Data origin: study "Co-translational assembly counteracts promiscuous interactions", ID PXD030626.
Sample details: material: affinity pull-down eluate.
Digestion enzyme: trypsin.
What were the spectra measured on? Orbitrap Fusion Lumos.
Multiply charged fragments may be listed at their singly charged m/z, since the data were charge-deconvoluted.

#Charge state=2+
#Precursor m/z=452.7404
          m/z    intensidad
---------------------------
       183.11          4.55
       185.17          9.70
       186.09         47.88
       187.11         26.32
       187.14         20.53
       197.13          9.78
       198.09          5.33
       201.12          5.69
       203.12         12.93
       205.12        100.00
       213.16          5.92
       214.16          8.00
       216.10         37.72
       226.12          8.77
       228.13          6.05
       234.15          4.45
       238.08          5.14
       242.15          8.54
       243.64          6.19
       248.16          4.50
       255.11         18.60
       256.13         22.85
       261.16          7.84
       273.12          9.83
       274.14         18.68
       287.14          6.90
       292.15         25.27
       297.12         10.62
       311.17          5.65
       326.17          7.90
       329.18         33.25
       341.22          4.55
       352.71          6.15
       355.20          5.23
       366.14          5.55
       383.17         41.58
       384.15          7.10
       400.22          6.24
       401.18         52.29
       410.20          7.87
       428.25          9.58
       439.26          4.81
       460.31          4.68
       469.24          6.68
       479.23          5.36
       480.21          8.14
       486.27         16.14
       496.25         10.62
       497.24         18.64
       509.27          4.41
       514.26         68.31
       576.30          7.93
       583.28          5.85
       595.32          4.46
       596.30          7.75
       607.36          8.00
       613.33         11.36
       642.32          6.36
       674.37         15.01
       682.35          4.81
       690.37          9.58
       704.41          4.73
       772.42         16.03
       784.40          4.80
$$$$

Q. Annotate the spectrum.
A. 185.17 internal-IV-CO; 186.09 b2; 187.11 y2-H2O; 198.09 internal-SQ-H2O; 205.12 y2; 213.16 internal-IV; 214.16 internal-QI-CO; 216.10 internal-SQ; 242.15 internal-QI; 255.11 b3-H2O; 273.12 b3; 274.14 y3-H2O; 287.14 internal-ASQ; 292.15 y3; 311.17 internal-SQI-H2O; 329.18 internal-SQI; 341.22 internal-QIV; 383.17 b4-H2O; 384.15 b4-NH3; 400.22 internal-ASQI; 401.18 b4; 428.25 internal-SQIV; 486.27 a5; 496.25 b5-H2O; 497.24 b5-NH3; 514.26 b5; 595.32 b6-H2O; 596.30 b6-NH3; 613.33 b6; 682.35 b7-H2O; 772.42 y8-H2O

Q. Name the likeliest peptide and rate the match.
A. {"NASQIVSSV": 0.99}

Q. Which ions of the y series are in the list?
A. y2 and y3.

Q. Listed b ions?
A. b2, b3, b4, b5 and b6.